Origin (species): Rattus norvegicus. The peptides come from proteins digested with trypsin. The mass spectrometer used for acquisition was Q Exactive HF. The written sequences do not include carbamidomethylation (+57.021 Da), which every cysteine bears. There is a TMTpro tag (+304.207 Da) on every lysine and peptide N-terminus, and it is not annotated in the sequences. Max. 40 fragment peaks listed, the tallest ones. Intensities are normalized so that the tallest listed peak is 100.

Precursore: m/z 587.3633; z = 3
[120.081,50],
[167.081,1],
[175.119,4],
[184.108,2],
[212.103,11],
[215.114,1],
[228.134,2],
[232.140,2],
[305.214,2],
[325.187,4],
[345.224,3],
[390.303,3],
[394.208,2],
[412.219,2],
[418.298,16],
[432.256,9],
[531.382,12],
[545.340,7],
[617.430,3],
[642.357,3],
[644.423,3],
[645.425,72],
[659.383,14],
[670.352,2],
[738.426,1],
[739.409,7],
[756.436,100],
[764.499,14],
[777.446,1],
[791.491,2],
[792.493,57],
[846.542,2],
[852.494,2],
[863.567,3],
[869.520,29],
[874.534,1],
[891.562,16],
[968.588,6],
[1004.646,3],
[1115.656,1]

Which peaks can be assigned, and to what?
120.081: Imm-F; 175.119: y1; 184.108: internal-PN-28; 212.103: internal-PN; 215.114: y2-17; 228.134: internal-LN; 232.140: y2; 305.214: cleaved tag; 325.187: internal-LPN; 345.224: y3; 390.303: a1; 412.219: internal-PNIS; 418.298: b1; 432.256: y4; 531.382: b2; 545.340: y5; 617.430: a3; 642.357: y6-17; 645.425: b3; 659.383: y6; 738.426: y7-18; 739.409: y7-17; 756.436: y7; 764.499: a4; 792.493: b4; 852.494: y8-17; 863.567: a5; 869.520: y8; 874.534: b5-17; 891.562: b5; 968.588: y9; 1004.646: b6; 1115.656: y10

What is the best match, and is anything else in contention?
LLNFVLPNISLGR
Conf.: 0.99